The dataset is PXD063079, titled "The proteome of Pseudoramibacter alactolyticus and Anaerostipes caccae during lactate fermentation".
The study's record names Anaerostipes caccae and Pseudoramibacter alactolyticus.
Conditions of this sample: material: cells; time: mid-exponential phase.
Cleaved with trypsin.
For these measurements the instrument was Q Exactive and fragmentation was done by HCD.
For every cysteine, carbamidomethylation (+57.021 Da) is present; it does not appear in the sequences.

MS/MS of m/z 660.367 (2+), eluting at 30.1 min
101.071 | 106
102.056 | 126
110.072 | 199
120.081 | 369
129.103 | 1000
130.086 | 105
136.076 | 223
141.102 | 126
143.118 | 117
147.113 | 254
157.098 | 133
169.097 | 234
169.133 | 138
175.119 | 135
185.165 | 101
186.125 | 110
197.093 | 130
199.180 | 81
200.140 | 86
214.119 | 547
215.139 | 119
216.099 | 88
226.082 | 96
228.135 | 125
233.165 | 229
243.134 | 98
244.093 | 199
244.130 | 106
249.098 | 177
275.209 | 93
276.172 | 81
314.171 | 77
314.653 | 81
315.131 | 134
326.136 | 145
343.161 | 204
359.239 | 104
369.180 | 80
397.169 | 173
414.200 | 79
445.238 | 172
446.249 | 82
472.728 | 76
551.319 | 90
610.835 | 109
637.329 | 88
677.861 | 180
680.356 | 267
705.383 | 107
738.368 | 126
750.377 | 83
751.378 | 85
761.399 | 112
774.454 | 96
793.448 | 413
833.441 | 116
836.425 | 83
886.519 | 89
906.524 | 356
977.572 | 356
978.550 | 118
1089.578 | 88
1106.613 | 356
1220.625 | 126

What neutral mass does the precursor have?
1318.719 Da, found by subtracting 1.00728 from the m/z and multiplying the difference by 2.

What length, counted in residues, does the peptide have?
Residues: 11.

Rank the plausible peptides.
VNEALIEEFKK (0.99)

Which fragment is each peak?
y1 (147.11), y2 (275.21), y4 (551.32), y5 (680.36), y6 (793.45), y7 (906.52), y8 (977.57), y9 (1106.61), y10^2 (610.84), b2 (214.12), b3 (343.16), b4 (414.20), y1-H2O (129.10), y1-NH3 (130.09), y9-NH3 (1089.58), b2-NH3 (197.09), b3-NH3 (326.14), b4-NH3 (397.17), a2 (186.13), int IE-CO (215.14), int NE-CO (216.10), int NE-H2O (226.08), int IE (243.13), int NE (244.09), int FK (276.17), int EAL (314.17), int NEA (315.13), immonium E (102.06), immonium F (120.08)

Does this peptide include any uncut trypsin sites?
1 altogether: after K10.

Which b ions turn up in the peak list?
b2, b3 and b4.

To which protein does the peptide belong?
Phosphoribosylaminoimidazole-succinocarboxamide synthase (purC, B0MBN9, Anaerostipes caccae), residues 158 to 168.